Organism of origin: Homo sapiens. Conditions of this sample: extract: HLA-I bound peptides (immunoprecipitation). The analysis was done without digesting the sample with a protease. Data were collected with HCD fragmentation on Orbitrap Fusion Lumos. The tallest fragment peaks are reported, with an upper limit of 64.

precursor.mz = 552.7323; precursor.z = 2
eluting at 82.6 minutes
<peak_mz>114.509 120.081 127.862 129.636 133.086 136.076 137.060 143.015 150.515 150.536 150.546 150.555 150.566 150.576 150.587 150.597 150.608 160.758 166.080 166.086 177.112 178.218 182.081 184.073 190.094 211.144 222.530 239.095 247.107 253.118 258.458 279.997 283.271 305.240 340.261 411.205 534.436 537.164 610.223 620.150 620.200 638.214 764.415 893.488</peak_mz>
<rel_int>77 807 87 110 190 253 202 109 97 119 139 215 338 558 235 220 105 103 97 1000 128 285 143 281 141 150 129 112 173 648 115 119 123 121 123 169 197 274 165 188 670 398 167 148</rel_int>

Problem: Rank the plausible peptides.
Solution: (pyro)-QYDM(ox)TLTSF - 0.99

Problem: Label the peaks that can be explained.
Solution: 120.081 immonium F, 136.076 immonium Y, 166.086 y1, 247.107 a2, 253.118 y2, 537.164 b4, 620.200 b5-H2O, 638.214 b5

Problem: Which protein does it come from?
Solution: Tetratricopeptide repeat protein 8 (TTC8, Q8TAM2), residues 401 to 409.

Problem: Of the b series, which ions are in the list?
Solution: b4 and b5.

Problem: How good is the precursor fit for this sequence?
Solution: Theoretical m/z 552.7313; mass error +1.7 ppm.